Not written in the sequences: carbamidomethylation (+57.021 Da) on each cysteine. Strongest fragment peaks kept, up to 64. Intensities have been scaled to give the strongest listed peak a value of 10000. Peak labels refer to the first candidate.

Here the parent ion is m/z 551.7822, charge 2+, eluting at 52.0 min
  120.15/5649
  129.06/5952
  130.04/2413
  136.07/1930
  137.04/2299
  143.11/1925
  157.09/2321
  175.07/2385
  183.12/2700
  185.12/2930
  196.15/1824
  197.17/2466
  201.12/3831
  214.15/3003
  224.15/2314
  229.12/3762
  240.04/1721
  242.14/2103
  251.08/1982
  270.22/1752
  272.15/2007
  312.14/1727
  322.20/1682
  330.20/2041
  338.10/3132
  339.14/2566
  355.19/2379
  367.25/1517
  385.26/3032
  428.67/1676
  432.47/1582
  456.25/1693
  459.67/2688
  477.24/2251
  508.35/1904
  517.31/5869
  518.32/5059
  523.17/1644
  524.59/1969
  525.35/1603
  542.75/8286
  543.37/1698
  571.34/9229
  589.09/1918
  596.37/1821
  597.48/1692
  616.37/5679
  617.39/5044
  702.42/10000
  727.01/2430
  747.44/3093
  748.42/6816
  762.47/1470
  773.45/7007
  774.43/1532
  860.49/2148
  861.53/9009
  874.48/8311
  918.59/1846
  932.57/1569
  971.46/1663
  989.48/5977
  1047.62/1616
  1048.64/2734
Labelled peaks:
185.12  y1+ +R[Label:13C(6)15N(4)]
272.15  y2+ +S
385.26  y3+ +L
571.34  y4+ +W
702.42  y5+ +M
773.45  y6+ +A
874.48  y7+ +T
989.48  y8+ +D
229.12  b2+ +LD
330.20  b3+ +T
918.59  b8+
367.25  y3-H2O+
971.46  y8-H2O+
312.14  b3-H2O+
201.12  a2+
542.75  precursor-H2O++
774.43  y6+ isotope
Top candidate: LDTAMWLSR[Label:13C(6)15N(4)]
ID confidence: confident
Not ruled out: none found
Modifications: a heavy SILAC label on R9; Intensity explained: 36%; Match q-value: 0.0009; Organism: Homo sapiens; Measured neutral mass: 1101.550 Da; Residues the ladder does not order: none

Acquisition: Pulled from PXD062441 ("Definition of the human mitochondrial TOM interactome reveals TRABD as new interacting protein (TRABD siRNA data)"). The sample is from Homo sapiens. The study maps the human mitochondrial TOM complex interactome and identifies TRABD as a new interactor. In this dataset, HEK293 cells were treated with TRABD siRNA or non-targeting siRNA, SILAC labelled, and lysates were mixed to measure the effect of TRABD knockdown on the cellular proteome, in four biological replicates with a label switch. Sample conditions: strain: HEK293 Flp-In T-REx; material: whole cell lysate; medium: SILAC DMEM high glucose with 10% dialyzed FBS; time: 72 h after siRNA transfection; silac mix: TRABD siRNA versus non-targeting siRNA. Enzyme: trypsin. The instrument in this experiment was Orbitrap Ascend; ions were fragmented by HCD. Fragment tolerance: 0.5 m/z.